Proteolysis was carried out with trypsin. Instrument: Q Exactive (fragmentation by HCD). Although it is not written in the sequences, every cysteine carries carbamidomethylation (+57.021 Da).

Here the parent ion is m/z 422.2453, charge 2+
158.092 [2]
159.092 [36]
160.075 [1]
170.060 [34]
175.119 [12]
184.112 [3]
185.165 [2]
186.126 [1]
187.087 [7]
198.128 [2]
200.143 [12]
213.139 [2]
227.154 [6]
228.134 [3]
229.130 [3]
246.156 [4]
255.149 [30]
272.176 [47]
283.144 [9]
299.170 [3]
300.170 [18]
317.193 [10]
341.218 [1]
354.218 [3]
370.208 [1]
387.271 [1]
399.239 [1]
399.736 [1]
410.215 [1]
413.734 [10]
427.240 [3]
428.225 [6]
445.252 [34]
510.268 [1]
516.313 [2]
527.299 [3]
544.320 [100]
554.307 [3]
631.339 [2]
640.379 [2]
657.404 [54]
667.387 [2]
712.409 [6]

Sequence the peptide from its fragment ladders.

Precursor: m/z 422.2453; charge: 2+; neutral mass: 842.476 Da.

Reading the y ions from the C-terminus, with water plus a proton (19.018) as the start:
y1 175.119: +156.101 = R
y2 246.156: +71.037 = A
y3 317.193: +71.037 = A
y4 445.252: +128.059 = Q
y5 544.320: +99.068 = V
y6 657.404: +113.084 = L/I
From the final y ion to the whole peptide (MH+): 186.08 = W

b ions in order from the N-terminus, measured from a proton (1.007):
b2 300.170: +299.163 = a gap consistent with L/I + W
b3 399.239: +99.069 = V
b4 527.299: +128.060 = Q
Step from the final b ion to the whole peptide (MH+ - H2O): 298.17 = a gap, not read here

The peptide in the match is WLVQAAR, at 842.476 Da by calculation. The ladders do not distinguish L from I.

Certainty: very strong, 99%
Assigned peaks: y1 = 175.119; y2 = 246.156; y3 = 317.193; y4 = 445.252; y5 = 544.320; y6 = 657.404; b2 = 300.170; b3 = 399.239; b4 = 527.299; y1-NH3 = 158.092; y2-NH3 = 229.130; y4-H2O = 427.240; y4-NH3 = 428.225; y6-NH3 = 640.379; b4-NH3 = 510.268; a2 = 272.176; p-NH3²⁺ = 413.734; int(VQ) = 228.134; int(VQA) = 299.170; int(LVQ) = 341.218; int(VQAA) = 370.208; immonium W = 159.092